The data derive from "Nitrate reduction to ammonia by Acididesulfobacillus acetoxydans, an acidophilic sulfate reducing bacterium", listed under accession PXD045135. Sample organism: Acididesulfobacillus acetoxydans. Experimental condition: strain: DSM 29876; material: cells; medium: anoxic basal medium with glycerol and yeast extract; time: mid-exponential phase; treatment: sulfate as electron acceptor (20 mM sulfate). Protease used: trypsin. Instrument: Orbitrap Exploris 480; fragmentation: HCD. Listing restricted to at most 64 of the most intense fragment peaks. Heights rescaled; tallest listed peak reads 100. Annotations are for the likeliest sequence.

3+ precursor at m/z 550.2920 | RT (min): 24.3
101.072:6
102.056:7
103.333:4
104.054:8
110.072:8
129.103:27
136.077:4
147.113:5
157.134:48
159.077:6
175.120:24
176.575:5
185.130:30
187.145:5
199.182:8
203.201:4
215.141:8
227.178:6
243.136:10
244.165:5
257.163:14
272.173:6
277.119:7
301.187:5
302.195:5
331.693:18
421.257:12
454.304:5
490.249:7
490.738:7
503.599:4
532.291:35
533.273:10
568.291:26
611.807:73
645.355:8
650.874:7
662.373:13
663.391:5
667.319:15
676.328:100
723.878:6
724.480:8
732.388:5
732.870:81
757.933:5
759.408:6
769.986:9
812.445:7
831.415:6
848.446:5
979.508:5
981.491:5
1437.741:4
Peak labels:
- 175.120: y1+ +R
- 272.173: y2+ +P
- 662.373: y5+ +YAR
- 331.693: y5++
- 848.446: y7+ +AD
- 490.249: y8++ +M
- 568.291: y10++ +GV
- 611.807: y11++ +S
- 676.328: y12++ +E
- 732.870: y13++ +I
- 185.130: b2+ +AL
- 645.355: y5-NH3+
- 831.415: y7-NH3+
- 667.319: y12-H2O++
- 157.134: a2+
- 199.182: int LI-CO
- 215.141: int IE-CO
- 227.178: int LI
- 243.136: int IE
- 102.056: immonium E
- 104.054: immonium M
- 136.077: immonium Y
Assignment: ALIESGVMADYARPR
Confidence: near certain, 99%
Error: +8.4 ppm
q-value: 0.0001
Organism: Acididesulfobacillus acetoxydans
Observed mass: 1647.854 Da
Order not fixed by the main ion series: A1-L2, G6-V7, A9-D10, Y11-R13